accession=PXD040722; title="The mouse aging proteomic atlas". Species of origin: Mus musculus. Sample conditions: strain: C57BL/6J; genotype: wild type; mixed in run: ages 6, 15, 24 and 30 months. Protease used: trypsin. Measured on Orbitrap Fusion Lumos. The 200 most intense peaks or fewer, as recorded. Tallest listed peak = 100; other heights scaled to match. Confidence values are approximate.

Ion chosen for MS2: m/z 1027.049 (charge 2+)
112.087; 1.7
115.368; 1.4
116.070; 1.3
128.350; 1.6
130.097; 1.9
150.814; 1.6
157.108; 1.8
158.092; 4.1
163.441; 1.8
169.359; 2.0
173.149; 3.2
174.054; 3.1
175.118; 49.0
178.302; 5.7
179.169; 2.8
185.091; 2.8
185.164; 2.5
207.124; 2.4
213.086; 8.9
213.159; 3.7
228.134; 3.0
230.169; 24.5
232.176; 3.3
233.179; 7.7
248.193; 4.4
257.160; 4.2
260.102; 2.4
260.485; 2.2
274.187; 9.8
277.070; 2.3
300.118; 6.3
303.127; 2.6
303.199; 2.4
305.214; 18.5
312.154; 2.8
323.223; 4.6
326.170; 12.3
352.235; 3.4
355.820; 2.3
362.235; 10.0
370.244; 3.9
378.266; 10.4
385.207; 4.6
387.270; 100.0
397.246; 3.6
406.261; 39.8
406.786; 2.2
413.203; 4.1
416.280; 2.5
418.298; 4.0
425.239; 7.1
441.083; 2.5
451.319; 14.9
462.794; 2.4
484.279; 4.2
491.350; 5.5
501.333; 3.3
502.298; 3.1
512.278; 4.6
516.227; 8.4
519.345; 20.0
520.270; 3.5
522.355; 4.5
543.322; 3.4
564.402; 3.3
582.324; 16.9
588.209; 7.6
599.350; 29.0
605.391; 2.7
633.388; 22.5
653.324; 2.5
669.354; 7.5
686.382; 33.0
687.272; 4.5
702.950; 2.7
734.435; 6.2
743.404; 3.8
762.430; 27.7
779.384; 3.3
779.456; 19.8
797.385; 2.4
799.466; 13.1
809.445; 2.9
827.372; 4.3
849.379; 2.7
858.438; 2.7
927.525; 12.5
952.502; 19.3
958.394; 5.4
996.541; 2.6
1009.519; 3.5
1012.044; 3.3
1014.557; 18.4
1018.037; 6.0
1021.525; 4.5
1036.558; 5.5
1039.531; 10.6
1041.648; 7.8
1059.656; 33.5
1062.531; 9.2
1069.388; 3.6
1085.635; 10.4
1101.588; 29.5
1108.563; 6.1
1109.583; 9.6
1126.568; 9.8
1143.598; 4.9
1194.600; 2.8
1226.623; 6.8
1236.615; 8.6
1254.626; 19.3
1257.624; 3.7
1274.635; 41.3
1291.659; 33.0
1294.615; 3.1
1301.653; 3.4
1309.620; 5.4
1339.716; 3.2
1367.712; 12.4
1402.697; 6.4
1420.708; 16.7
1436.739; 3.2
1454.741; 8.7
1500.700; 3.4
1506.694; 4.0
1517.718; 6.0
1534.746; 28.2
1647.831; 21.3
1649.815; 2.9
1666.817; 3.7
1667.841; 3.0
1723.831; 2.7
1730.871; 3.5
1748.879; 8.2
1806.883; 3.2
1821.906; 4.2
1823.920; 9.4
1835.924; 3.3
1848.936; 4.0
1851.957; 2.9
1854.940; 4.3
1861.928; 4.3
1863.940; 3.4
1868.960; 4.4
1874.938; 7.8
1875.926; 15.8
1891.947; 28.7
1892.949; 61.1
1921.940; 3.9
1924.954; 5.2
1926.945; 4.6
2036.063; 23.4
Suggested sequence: (+304.21)-TLNEW(+3.99)SSQISPDLVR (0.90)
Mods: a TMTpro tag on the N-terminus and oxidation to kynurenine on W5
Bond coverage: 14 of 14
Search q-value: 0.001
Protein match: Glutamate--cysteine ligase regulatory subunit (Gclm, O09172)
Organism: Mus musculus
Residues whose order the peaks leave open: none
What each peak is:
- immonium R-NH3, 112.087
- y1-H2O+, 157.108
- y1-NH3+, 158.092
- y1+, 175.118
- int(SP), 185.091
- int(LV-CO), 185.164
- int(PD), 213.086
- int(LV), 213.159
- int(LN), 228.134
- y2-NH3+, 257.160
- y2+, 274.187
- int(SPD), 300.118
- int(SSQ), 303.127
- cleaved tag, 305.214
- int(PDL), 326.170
- y3-NH3+, 370.244
- a1+, 378.266
- y3+, 387.270
- b1+, 406.261
- int(ISPD), 413.203
- int(PDLV), 425.239
- a2+, 491.350
- b2-H2O+, 501.333
- y4+, 502.298
- b2+, 519.345
- y5-NH3+, 582.324
- y5+, 599.350
- a3+, 605.391
- b3+, 633.388
- y6-NH3+, 669.354
- y6+, 686.382
- a4+, 734.435
- b4+, 762.430
- y7+, 799.466
- y8+, 927.525
- b5+, 952.502
- y9-H2O+, 996.541
- y9+, 1014.557
- prec-H2O++, 1018.037
- b6-H2O+, 1021.525
- b6+, 1039.531
- y10+, 1101.588
- b7-H2O+, 1108.563
- b7+, 1126.568
- b8-H2O+, 1236.615
- b8+, 1254.626
- y11-NH3+, 1274.635
- y11+, 1291.659
- a9+, 1339.716
- b9+, 1367.712
- y12-H2O+, 1402.697
- y12+, 1420.708
- b10-H2O+, 1436.739
- b10+, 1454.741
- y13-NH3+, 1517.718
- y13+, 1534.746
- y14+, 1647.831
- b12+, 1666.817